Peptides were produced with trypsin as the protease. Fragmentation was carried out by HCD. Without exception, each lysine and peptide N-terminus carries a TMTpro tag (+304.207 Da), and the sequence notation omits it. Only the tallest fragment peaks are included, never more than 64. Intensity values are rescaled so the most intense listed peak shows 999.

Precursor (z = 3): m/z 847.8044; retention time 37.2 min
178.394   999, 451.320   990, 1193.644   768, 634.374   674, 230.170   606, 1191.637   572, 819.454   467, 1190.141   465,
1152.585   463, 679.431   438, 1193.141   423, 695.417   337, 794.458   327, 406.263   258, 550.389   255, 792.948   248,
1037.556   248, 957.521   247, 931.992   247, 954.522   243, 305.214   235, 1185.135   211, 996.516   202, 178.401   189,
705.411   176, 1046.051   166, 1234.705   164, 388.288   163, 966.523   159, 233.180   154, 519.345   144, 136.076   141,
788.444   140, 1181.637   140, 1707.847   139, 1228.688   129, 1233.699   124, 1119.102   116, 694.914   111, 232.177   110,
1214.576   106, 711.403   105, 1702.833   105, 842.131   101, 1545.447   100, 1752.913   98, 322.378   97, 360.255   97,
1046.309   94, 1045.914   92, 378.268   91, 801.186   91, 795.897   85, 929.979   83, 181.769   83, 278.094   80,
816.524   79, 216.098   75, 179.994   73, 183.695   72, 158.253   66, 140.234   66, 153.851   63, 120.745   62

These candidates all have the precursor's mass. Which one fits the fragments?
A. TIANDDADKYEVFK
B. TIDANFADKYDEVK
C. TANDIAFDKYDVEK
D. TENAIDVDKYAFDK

Pick B, TIDANFADKYDEVK.

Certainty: very high
Fragment assignments: 451.320 -> y1, 550.389 -> y2, 679.431 -> y3, 794.458 -> y4, 957.521 -> y5, 695.417 -> y6++, 788.444 -> y8++, 954.522 -> y11++, 406.263 -> b1, 519.345 -> b2, 634.374 -> b3, 705.411 -> b4, 819.454 -> b5, 966.523 -> b6, 1037.556 -> b7, 1152.585 -> b8, 792.948 -> b9++, 931.992 -> b11++, 996.516 -> b12++, 1046.051 -> b13++, 378.268 -> a1, 842.131 -> prec-NH3+++, 711.403 -> int DKY, 136.076 -> immonium Y, 305.214 -> cleaved tag